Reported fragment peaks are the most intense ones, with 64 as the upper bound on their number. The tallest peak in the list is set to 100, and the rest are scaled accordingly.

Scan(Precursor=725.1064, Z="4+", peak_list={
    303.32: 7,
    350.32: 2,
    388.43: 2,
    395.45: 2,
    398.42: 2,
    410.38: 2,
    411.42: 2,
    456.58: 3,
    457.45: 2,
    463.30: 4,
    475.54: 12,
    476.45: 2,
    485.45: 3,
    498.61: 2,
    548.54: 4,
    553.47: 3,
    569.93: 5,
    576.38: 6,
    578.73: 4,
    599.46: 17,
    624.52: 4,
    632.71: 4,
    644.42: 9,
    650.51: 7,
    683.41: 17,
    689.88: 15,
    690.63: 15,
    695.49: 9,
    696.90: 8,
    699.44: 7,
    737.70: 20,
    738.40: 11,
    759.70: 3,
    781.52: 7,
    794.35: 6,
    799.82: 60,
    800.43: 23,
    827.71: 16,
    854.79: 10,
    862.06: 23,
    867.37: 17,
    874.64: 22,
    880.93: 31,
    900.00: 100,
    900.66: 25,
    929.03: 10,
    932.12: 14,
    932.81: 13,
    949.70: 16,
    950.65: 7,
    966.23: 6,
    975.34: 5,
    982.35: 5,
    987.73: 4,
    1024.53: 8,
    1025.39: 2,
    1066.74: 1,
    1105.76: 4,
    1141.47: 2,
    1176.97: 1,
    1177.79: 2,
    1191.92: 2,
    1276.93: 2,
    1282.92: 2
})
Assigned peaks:
303.32 → y2 +KR
781.52 → y6
949.70 → y8 +PA
475.54 → y8++
696.90 → y12++
1024.53 → y18++
683.41 → y18+++
1105.76 → y19++ +Y
737.70 → y19+++
799.82 → y20+++ +W
880.93 → y22+++ +GW
950.65 → y8 isotope
Leading candidate: NSGGWWYVQIGEKEGWAPASYIDKR (prob. 90%)
Theoretical neutral mass: 2896.3933 Da
Precursor mass error: +1.1 ppm
Backbone bonds with an ion: 8 of 24
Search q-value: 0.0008
Protein: SH3 and PX domain-containing protein 2A (SH3PXD2A, Q5TCZ1)
Residues: 481-505
Species: Homo sapiens
Precursor neutral mass: 2896.396 Da

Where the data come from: The sample is from Homo sapiens. Sample conditions: strain: MDA-MB-231; material: cells; extract: avidin pulldown of biotinylated proteins. The protein sample was treated with trypsin for digestion. The instrument in this experiment was LTQ Orbitrap Velos. The fragment scans are low resolution (about ±0.5 m/z).